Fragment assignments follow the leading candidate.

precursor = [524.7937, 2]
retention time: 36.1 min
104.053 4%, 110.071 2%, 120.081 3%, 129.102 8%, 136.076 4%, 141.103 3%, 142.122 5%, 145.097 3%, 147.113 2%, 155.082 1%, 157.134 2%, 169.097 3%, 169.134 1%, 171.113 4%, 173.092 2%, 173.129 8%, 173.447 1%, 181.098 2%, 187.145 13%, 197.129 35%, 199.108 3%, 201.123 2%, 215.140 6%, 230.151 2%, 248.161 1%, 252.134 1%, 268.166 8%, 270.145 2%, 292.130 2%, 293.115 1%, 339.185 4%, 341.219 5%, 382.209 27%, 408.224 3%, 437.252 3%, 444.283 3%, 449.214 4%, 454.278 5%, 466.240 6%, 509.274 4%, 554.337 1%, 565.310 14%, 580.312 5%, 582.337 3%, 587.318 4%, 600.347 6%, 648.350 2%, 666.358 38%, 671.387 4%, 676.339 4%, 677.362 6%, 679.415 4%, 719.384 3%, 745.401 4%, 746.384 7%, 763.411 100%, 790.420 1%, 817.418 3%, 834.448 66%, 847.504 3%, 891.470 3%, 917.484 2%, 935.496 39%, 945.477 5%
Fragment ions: 466.240 -> y(3) +RQY, 565.310 -> y(4) +V, 666.358 -> y(5) +T, 763.411 -> y(6) +P, 382.209 -> y(6)(2+), 834.448 -> y(7) +A, 935.496 -> y(8) +T, 215.140 -> b(2) +IT, 292.130 -> y(2)-H2O, 293.115 -> y(2)-NH3, 449.214 -> y(3)-NH3, 648.350 -> y(5)-H2O, 745.401 -> y(6)-H2O, 746.384 -> y(6)-NH3, 817.418 -> y(7)-NH3, 917.484 -> y(8)-H2O, 197.129 -> b(2)-H2O, 268.166 -> b(3)-H2O, 187.145 -> a(2), 141.103 -> int. AP-CO, 145.097 -> int. TA-CO, 155.082 -> int. TA-H2O, 169.097 -> int. AP, 171.113 -> int. PT-CO, 173.092 -> int. TA, 173.129 -> int. TV-CO, 181.098 -> int. PT-H2O, 199.108 -> int. PT, 201.123 -> int. TV, 252.134 -> int. TAP-H2O, 270.145 -> int. TAP, 454.278 -> int. PTVR, 582.337 -> int. PTVRQ, 136.076 -> immonium Y
Peptide: ITAPTVRQY (99%)
Modifications: none
Molecular formula: C47H77N13O14
Monoisotopic mass: 1047.5713 Da
Bond coverage: 6 of 8
Taxon: Homo sapiens
Precursor neutral mass: 1047.573 Da
Order taken from the database: R7-Y9

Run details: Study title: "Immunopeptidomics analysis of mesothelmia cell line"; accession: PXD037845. Species sampled: Homo sapiens. The analysis was done without digesting the sample with a protease. Instrument for these spectra: Orbitrap Fusion.